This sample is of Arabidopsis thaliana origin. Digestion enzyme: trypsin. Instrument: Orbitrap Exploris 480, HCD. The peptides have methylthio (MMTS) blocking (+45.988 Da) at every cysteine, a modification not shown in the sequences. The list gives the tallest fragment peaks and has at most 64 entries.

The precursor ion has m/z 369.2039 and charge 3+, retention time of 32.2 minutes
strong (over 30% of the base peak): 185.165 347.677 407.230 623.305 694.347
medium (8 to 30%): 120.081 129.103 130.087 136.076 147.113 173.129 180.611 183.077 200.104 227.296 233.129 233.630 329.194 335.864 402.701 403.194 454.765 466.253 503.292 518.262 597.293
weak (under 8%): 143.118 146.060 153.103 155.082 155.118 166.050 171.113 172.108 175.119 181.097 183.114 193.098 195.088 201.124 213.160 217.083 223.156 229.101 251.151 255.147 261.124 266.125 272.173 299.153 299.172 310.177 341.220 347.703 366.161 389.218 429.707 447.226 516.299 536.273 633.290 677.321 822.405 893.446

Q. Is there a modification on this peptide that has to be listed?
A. No modification to report.

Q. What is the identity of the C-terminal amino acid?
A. The residue is arginine (R).

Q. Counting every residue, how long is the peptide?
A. Residues: 10.

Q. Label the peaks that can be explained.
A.
int VA-CO	143.118
int GP	155.082
int VA	171.113
int AQ-CO	172.108
y_1	175.119
a_2	185.165
int HG	195.088
int AQ	200.104
b_2	213.160
int PM	229.101
y_4++	233.630
y_2-NH3	255.147
y_2	272.173
y_5++	299.153
int VAQ	299.172
y_3	329.194
y_6++	347.677
int PMH	366.161
y_7-NH3++	403.194
y_8++	447.226
y_4	466.253
y_5	597.293
y_6-NH3	677.321
y_6	694.347
y_7	822.405
y_8	893.446

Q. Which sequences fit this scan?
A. LVAQPMHGPR
How sure: confident

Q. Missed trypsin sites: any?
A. Zero.

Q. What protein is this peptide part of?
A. DnaJ homolog subfamily C GRV2 (GRV2, F4IVL6), residues 2147 to 2156 (shared; other genes: 4).

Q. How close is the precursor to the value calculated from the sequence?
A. Theoretical m/z 369.2027; mass error +3.3 ppm.